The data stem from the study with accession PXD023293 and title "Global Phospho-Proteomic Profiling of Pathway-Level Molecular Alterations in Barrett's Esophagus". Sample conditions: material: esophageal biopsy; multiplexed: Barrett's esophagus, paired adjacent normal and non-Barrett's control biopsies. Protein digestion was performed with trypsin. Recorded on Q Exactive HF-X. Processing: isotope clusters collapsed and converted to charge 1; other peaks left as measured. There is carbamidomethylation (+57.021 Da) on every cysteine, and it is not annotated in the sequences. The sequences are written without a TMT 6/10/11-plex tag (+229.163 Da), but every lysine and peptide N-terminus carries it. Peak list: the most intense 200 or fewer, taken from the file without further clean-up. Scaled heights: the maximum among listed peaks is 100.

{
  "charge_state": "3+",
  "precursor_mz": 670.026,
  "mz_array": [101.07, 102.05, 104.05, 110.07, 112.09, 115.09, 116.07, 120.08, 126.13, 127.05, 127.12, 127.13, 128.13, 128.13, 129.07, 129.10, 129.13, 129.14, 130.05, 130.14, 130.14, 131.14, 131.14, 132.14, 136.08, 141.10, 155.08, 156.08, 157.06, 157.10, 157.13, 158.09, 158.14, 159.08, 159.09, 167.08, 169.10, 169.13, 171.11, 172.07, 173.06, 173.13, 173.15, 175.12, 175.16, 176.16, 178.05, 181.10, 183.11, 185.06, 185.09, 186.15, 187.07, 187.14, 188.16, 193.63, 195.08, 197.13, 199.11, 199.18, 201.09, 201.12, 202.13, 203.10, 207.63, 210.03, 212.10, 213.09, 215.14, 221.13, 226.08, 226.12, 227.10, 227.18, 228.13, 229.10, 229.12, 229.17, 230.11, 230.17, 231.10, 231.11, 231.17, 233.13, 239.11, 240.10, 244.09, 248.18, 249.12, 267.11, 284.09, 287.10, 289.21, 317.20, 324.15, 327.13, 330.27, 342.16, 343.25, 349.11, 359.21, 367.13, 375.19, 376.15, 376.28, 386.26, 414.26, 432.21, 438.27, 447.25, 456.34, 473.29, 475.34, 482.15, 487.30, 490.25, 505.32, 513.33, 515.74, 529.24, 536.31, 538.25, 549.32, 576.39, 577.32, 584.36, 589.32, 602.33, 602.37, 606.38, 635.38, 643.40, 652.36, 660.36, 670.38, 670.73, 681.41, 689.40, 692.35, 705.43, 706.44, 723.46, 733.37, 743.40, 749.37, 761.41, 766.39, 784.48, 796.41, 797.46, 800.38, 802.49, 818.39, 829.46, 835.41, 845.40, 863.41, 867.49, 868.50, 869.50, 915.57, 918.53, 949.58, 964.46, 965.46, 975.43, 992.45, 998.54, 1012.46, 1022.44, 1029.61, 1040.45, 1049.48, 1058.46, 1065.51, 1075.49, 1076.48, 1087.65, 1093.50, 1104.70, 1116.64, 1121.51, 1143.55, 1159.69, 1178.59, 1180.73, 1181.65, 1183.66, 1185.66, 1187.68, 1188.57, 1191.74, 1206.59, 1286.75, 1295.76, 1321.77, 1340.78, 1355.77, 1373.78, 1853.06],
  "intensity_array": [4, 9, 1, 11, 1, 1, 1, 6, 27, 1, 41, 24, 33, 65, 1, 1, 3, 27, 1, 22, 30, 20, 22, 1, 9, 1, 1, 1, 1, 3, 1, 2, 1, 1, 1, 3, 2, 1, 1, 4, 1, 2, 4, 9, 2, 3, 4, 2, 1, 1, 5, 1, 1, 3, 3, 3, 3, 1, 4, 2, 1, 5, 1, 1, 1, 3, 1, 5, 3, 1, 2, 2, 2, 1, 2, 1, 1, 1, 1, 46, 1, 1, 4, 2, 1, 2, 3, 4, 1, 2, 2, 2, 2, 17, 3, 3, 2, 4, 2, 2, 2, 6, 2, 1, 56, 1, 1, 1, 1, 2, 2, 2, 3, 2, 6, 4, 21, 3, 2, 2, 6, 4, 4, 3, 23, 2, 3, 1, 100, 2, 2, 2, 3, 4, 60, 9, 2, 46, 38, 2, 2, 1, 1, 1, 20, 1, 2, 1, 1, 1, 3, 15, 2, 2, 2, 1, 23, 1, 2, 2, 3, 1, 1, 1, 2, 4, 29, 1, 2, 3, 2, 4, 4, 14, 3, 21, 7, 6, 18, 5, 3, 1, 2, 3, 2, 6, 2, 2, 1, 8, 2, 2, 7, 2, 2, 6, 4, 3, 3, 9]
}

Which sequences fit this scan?
SPYDGNETLLSPEK
Probability correct: 99%
Runners-up: nothing close

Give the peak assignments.
| m/z | ion |
|---|---|
| 602.37 | y(3) |
| 128.13 | tag reporter |
| 376.28 | y(1) |
| 230.17 | tag ion |
| 689.40 | y(4) |
| 127.12 | tag reporter |
| 692.35 | b(4) |
| 128.13 | tag reporter |
| 130.14 | tag reporter |
| 992.45 | b(7) |
| 129.14 | tag reporter |
| 126.13 | tag reporter |
| 127.13 | tag reporter |
| 863.41 | b(6) |
| 577.32 | b(3) |
| 130.14 | tag reporter |
| 131.14 | tag reporter |
| 505.32 | y(2) |
| 1075.49 | b(8)-H2O |
| 131.14 | tag reporter |
| 749.37 | b(5) |
| 1093.50 | b(8) |
| 317.20 | b(1) |
| 802.49 | y(5) |
| 102.05 | imm E |
| 136.08 | imm Y |
| 1076.48 | b(8)-NH3 |
| 1206.59 | b(9) |
| 487.30 | y(2)-H2O |
| 213.09 | internal ET-H2O |
| 185.09 | internal SP |
| 201.12 | internal LS |
| 231.17 | tag ion 13C |
| 975.43 | b(7)-NH3 |
| 549.32 | a(3) |
| 199.11 | internal PE-CO |
| 172.07 | internal GN |
| 244.09 | internal NE |
| 129.13 | tag reporter |
| 167.08 | internal SP-H2O |
| 915.57 | y(6) |
| 215.14 | internal TL |
| 157.10 | internal SP-CO |
| 187.14 | internal TL-CO |
| 1065.51 | a(8) |
| 226.08 | internal NE-H2O |
| 227.10 | internal PE |
| 584.36 | y(3)-H2O |
| 1178.59 | a(9) |
| 199.18 | internal LL-CO |
| 289.21 | a(1) |
| 1188.57 | b(9)-H2O |
| 287.10 | internal DGN |
| 173.13 | internal LS-CO |
| 835.41 | a(6) |
| 414.26 | b(2) |
| 376.15 | internal PYD |
| 784.48 | y(5)-H2O |
| 964.46 | a(7) |
| 231.10 | internal ET |
| 845.40 | b(6)-H2O |
| 386.26 | a(2) |
| 183.11 | internal LS-H2O |
| 227.18 | internal LL |
| 203.10 | internal ET-CO |
| 197.13 | internal TL-H2O |
| 202.13 | internal LS 13C |
| 173.06 | internal DG |
| 132.14 | tag reporter 13C |

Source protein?
Queuine tRNA-ribosyltransferase catalytic subunit 1 (QTRT1, Q9BXR0), residues 129 to 142.

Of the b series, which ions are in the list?
b1, b2, b3, b4, b5, b6, b7, b8 and b9.

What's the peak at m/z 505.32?
The ion observed at m/z 505.32 is y(2). It represents the last 2 residues (EK), charge 1+.